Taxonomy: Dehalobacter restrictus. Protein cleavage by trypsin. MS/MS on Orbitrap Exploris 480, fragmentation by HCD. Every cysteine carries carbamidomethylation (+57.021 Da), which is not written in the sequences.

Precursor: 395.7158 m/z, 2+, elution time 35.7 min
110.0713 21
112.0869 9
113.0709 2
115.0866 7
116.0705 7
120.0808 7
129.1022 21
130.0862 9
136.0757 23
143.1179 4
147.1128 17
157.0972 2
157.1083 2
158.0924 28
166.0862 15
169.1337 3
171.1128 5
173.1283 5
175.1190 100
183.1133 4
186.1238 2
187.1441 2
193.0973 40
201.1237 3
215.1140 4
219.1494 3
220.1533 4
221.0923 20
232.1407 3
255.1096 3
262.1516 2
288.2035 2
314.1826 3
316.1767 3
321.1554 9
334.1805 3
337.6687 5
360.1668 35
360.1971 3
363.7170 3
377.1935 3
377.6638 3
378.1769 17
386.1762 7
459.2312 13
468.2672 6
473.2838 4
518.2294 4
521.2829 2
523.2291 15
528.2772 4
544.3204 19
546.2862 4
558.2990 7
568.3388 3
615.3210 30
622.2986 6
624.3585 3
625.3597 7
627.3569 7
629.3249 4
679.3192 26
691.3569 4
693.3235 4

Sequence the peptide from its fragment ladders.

The precursor at m/z 395.7158 with charge 2+ has a neutral mass of 789.417 Da.

y series, reading in from the C-terminus, initial value water plus a proton (19.018):
y1 175.1190: +156.1012 = R
y2 232.1407: +57.0217 = G
y3 360.1971: +128.0564 = Q
y4 473.2838: +113.0867 = L/I
y5 544.3204: +71.0366 = A
y6 691.3569: +147.0365 = M(+15.99)
Delta (MH+ - last y): 99.07 = V

Answer: the peptide is VM[Oxidation]ALQGR, with calculated mass 789.417 Da. The steps do not tell L from I, so the letters chosen there are not shown by the ladders.

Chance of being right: 99%
Marked peaks: 112.0869 [imm. R-NH3] | 157.1083 [y1-H2O+] | 158.0924 [y1-NH3+] | 175.1190 [y1+] | 183.1133 [b2-CH4SO+] | 215.1140 [y2-NH3+] | 232.1407 [y2+] | 337.6687 [y6-NH3++] | 360.1971 [y3+] | 363.7170 [p-CH4SO++] | 473.2838 [y4+] | 544.3204 [y5+] | 627.3569 [y6-CH4SO+] | 691.3569 [y6+]